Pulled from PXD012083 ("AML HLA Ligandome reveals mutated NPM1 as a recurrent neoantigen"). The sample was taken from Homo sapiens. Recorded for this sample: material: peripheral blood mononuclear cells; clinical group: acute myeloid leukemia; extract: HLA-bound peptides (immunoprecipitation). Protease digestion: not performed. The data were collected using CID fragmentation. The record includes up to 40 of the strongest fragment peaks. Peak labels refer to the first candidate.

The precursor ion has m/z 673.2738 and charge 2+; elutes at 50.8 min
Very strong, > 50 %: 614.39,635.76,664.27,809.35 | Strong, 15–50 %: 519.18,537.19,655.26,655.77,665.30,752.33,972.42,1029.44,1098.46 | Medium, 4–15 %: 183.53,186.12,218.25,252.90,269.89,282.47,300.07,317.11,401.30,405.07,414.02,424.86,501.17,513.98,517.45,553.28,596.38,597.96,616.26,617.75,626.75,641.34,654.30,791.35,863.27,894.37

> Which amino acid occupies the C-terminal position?
Glycine, written G.

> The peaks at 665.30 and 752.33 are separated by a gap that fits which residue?
A residue mass of 87.03, that of serine (S), matches the observed gap of 87.03.

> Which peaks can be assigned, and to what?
{"y9": 809.35, "b14(2+)": 635.76, "parent-H2O(2+)": 664.27, "b6": 537.19, "y11": 1029.44, "y7": 665.30, "y8": 752.33, "b6-H2O": 519.18, "y10": 972.42, "b12": 1098.46, "b14-H2O(2+)": 626.75, "b10": 894.37, "y9-H2O": 791.35, "b4": 317.11, "y13(2+)": 616.26}

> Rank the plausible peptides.
GGSDGYGSGRGFGDG
Confidence in the match: confident, 99%
Alternative assignments: n/a

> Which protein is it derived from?
Heterogeneous nuclear ribonucleoproteins A2/B1 (HNRNPA2B1, P22626), residues 229 to 243.

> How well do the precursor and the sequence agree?
The theoretical value, m/z 673.2738, yields a relative error of 0.0 ppm.

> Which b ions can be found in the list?
b4, b6, b10, b12 and b14.

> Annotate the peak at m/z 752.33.
m/z 752.33 is identified as y8, representing the last 8 residues (SGRGFGDG), charge 1+.